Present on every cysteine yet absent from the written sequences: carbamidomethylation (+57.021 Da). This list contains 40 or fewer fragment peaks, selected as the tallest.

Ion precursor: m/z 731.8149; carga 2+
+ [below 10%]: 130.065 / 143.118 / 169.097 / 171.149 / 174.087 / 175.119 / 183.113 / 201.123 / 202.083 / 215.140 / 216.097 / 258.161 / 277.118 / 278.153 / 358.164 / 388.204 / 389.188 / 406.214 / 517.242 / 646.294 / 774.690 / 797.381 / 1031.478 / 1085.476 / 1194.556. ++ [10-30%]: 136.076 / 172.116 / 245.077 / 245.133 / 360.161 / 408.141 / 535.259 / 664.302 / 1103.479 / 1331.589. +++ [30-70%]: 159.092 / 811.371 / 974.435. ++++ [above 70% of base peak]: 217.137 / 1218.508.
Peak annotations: 278.15: y2 +MK, 406.21: y3 +Q, 535.26: y4 +E, 664.30: y5 +E, 811.37: y6 +F, 974.44: y7 +Y, 1103.48: y8 +E, 1218.51: y9 +D, 1331.59: y10 +L, 245.13: b2 +ML, 360.16: b3 +D, 388.20: y3-H2O, 389.19: y3-NH3, 517.24: y4-H2O, 646.29: y5-H2O, 1085.48: y8-H2O, 217.14: a2, 245.08: internal-DE, 277.12: internal-FE, 358.16: internal-LDE, 408.14: internal-DEY, 136.08: Y immonium
Candidate sequences: {"MLDEYFEEQMK": 0.99}
Modified residues: none
Elemental formula: C64H95N13O22S2
Explained intensity: 74%
Backbone bonds with an ion: 9 of 10
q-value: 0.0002
Protein: Probable ATP-dependent RNA helicase DDX27 (Ddx27, Q921N6)
Location: 342-352
Order not shown by the fragments: M10-K11

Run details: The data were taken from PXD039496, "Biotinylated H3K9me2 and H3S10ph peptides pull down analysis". Sample origin: Mus musculus. Recorded for this sample: strain: EGFP-SSC cell line; material: spermatogonial stem cell lysate; time: 48 h differentiation co-culture; extract: biotin-streptavidin peptide pull-down, on-bead digest. Digest: trypsin. Measurements were performed with Orbitrap Fusion Lumos as the instrument. These are deconvoluted peaks, so an ion of higher charge, the precursor included, can appear at its 1+ m/z.